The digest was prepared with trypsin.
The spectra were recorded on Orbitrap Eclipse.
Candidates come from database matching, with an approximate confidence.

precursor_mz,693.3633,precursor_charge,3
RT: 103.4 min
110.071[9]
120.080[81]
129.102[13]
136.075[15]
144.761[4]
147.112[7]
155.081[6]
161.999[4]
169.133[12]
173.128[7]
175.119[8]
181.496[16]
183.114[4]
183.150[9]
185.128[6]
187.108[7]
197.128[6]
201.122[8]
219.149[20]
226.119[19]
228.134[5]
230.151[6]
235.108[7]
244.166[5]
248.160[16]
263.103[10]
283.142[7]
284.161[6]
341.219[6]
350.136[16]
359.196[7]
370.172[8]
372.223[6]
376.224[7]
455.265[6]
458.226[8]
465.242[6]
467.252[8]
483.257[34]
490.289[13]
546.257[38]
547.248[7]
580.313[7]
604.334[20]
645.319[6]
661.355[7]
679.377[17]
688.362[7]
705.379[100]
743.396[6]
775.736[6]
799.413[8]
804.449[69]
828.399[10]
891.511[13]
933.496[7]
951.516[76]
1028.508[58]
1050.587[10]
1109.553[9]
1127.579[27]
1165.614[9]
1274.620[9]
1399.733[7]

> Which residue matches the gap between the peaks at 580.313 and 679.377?
The step is 99.064; valine (V) has residue mass 99.068 and matches it.

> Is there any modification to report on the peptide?
No, none to report.

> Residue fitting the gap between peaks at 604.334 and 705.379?
Between the peaks lies a gap of 101.045, matching threonine (T), for which the residue mass is 101.048.

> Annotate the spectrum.
147.112 y1 +K; 248.160 y2 +T; 490.289 y4 +LE; 604.334 y5 +N; 705.379 y6 +T; 804.449 y7 +V; 951.516 y8 +F; 1050.587 y9 +V; 1165.614 y10 +D; 201.122 b2 +LS; 483.257 b5 +GPQ; 580.313 b6 +P; 679.377 b7 +V; 1028.508 b10 +SFD; 1127.579 b11 +V; 129.102 y1-H2O; 359.196 y3-H2O; 688.362 y6-NH3; 933.496 y8-H2O; 467.252 y8-H2O²⁺; 183.114 b2-H2O; 465.242 b5-H2O; 1109.553 b11-H2O; 173.128 a2; 230.151 a3; 455.265 a5; 155.081 internal-GP; 169.133 internal-PV-CO; 187.108 internal-VS; 197.128 internal-PV; 226.119 internal-PQ; 228.134 internal-NL; 235.108 internal-SF; 263.103 internal-FD; 283.142 internal-GPQ; 284.161 internal-PVS; 350.136 internal-SFD; 370.172 internal-SGPQ; 458.226 internal-TNLE; 546.257 internal-PVSFD; 120.080 F immonium

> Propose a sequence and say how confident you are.
LSGPQPVSFDVFVTNLETK (prob. 99%)